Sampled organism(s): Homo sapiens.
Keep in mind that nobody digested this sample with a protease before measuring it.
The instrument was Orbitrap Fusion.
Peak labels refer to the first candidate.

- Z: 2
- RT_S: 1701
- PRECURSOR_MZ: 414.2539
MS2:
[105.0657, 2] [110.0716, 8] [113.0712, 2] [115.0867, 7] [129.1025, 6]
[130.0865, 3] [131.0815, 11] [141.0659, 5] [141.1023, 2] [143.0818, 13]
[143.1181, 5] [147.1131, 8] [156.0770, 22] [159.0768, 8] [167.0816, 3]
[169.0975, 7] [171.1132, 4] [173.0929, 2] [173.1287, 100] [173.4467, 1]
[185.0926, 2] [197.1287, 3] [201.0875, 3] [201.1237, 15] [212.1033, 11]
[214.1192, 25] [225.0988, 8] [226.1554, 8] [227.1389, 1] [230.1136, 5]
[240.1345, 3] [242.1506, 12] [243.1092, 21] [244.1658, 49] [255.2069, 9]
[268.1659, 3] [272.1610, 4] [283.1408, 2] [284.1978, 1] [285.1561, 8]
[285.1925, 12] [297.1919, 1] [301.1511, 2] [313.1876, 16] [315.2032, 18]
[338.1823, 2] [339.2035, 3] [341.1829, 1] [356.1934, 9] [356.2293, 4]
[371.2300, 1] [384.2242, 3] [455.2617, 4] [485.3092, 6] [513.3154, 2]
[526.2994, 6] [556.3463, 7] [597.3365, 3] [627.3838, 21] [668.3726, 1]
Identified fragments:
147.11 → y1
244.17 → y2
315.20 → y3
485.31 → y5
556.35 → y6
627.38 → y7
201.12 → b2
272.16 → b3
129.10 → y1-H2O
130.09 → y1-NH3
226.16 → y2-H2O
227.14 → y2-NH3
297.19 → y3-H2O
173.13 → a2
115.09 → internal AA-CO
141.10 → internal AP-CO
143.08 → internal AA
143.12 → internal AV-CO
169.10 → internal AP
171.11 → internal AV
214.12 → internal AAA
242.15 → internal AAV
268.17 → internal VAP
313.19 → internal AAAV
339.20 → internal AVAP
Peptide: SIAAAVAPK
How sure: confident
Molecular formula: C37H66N10O11
Monoisotopic mass: 826.4913 Da
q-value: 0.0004
Organism: Homo sapiens